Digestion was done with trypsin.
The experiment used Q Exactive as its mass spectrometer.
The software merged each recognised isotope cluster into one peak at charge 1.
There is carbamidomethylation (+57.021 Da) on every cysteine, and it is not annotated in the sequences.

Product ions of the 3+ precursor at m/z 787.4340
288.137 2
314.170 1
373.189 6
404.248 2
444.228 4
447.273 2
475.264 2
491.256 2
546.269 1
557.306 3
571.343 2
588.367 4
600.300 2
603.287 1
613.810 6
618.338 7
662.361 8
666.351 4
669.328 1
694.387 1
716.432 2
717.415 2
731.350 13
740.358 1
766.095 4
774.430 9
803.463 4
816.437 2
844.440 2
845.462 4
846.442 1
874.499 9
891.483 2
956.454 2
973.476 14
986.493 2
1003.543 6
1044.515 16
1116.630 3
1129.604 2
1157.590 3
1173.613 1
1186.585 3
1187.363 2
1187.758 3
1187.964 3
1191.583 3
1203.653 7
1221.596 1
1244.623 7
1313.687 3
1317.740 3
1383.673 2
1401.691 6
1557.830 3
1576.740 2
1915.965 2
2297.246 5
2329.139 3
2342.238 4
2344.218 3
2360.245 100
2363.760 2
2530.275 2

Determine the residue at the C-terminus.
K = lysine.

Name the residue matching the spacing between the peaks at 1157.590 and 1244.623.
Delta = 87.033; match: serine (S) (residue mass 87.032).

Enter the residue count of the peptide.
21 residues in total.

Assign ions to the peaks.
404.248: y3 | 588.367: y5 | 716.432: y6 | 803.463: y7 | 874.499: y8 | 1003.543: y9 | 1116.630: y10 | 1203.653: y11 | 694.387: y13^2+ | 546.269: b4 | 603.287: b5 | 731.350: b6 | 844.440: b7 | 973.476: b8 | 1044.515: b9 | 1157.590: b10 | 1244.623: b11 | 571.343: y5-NH3 | 956.454: b8-NH3 | 613.810: b11-H2O^2+ | 816.437: a7 | 1129.604: a10 | 2360.245: precursor | 314.170: LEA internal

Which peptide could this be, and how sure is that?
M[+15.9949]RLEGQLEALSLEASQALKEK
Estimated probability: 90%
Other candidates: none in contention

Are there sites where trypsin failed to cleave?
Missed cleavage count: 2; located after R2 and K19.

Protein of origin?
Golgin subfamily A member 3 (GOLGA3, Q08378), residues 415 to 435.

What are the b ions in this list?
b4, b5, b6, b7, b8, b9, b10 and b11.